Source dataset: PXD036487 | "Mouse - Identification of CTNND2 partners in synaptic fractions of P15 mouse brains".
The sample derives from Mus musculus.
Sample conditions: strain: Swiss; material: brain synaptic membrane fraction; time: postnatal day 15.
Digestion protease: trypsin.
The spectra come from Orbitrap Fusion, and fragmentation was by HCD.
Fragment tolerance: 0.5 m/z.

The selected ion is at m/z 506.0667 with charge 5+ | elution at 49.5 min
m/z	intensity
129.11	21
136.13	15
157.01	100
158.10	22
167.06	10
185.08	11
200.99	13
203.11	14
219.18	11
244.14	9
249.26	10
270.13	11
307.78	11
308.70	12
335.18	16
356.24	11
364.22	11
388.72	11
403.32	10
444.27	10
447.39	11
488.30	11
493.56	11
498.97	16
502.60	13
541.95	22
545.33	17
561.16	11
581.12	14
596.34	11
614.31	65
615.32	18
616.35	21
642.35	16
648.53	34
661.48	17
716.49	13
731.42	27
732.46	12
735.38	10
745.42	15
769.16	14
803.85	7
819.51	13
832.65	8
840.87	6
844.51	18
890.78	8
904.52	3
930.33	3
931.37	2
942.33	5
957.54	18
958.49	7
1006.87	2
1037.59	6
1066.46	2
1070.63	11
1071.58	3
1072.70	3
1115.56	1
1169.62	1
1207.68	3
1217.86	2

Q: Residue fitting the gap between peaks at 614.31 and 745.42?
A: The two peaks differ by 131.11; this matches methionine (M), residue mass 131.04.

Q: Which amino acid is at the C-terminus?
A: Lysine (K).

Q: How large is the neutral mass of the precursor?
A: Take the m/z, subtract 1.00728, multiply what remains by 5, and you get 2525.297 Da.

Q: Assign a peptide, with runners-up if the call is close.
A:
* LRQTDMTGSSQNHLLLDALREK | 99%

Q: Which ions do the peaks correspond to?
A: 545.33 = y4, 616.35 = y5, 308.70 = y5++, 731.42 = y6, 844.51 = y7, 957.54 = y8, 1070.63 = y9, 1207.68 = y10, 661.48 = y11++, 769.16 = y13++, 541.95 = y14+++, 840.87 = y15++, 561.16 = y15+++, 270.13 = b2, 614.31 = b5, 307.78 = b5++, 745.42 = b6, 129.11 = y1-H2O, 716.49 = y12-H2O++, 596.34 = b5-H2O, 502.60 = parent-H2O^5, 615.32 = b5 iso1, 732.46 = y6 iso1, 958.49 = y8 iso1, 1071.58 = y9 iso1